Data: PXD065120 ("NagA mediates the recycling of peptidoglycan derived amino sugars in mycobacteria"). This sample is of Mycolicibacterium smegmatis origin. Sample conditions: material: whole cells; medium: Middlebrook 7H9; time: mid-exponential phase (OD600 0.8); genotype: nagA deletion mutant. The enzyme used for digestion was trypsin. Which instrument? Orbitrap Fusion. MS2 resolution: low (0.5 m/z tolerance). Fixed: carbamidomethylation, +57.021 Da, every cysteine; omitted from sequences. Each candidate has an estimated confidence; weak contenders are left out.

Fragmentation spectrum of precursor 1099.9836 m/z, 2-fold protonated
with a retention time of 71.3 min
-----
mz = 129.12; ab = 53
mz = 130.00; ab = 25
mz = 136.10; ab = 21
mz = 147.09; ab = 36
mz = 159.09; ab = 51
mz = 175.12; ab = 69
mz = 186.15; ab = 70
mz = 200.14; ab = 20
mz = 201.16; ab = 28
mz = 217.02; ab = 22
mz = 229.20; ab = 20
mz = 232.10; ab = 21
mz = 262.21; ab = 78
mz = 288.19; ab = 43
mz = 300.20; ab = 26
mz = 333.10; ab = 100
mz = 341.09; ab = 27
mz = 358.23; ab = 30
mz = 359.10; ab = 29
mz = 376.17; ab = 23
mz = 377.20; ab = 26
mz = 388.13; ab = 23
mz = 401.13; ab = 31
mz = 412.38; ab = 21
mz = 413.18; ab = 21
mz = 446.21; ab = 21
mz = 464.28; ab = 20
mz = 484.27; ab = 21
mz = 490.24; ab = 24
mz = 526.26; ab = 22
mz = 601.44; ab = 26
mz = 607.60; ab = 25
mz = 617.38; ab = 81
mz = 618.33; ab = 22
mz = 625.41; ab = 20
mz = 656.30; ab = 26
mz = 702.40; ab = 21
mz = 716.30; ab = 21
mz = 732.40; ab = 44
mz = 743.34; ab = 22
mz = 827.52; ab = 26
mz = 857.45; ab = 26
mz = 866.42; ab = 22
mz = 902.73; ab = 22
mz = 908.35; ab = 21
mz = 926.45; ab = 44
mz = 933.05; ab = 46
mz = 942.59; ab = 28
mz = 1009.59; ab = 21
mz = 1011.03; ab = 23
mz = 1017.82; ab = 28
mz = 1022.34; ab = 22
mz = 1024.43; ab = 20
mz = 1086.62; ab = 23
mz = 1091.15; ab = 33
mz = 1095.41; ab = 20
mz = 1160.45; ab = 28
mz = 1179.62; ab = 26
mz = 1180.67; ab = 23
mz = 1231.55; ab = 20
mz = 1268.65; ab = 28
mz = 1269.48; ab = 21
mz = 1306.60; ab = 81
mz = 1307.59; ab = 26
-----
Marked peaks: 147.09 [y1] | 617.38 [y5] | 732.40 [y6] | 1024.43 [y8] | 1095.41 [y9] | 1306.60 [y11] | 186.15 [b2] | 333.10 [b3] | 464.28 [b4] | 129.12 [y1-H2O] | 200.14 [y2-H2O] | 201.16 [y2-NH3] | 446.21 [b4-H2O] | 1086.62 [b10-H2O] | 1091.15 [precursor-H2O 2+] | 136.10 [imm. Y] | 159.09 [imm. W] | 618.33 [y5 iso1] | 1307.59 [y11 iso1]
Matches:
- ANFMWTAAPNAEYDHDFAK - 99%
Mods: none; Theoretical neutral mass: 2197.9527 Da; Error: -0.0 ppm; Share of listed intensity explained: 38%; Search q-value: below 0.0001; Measured neutral mass: 2197.953 Da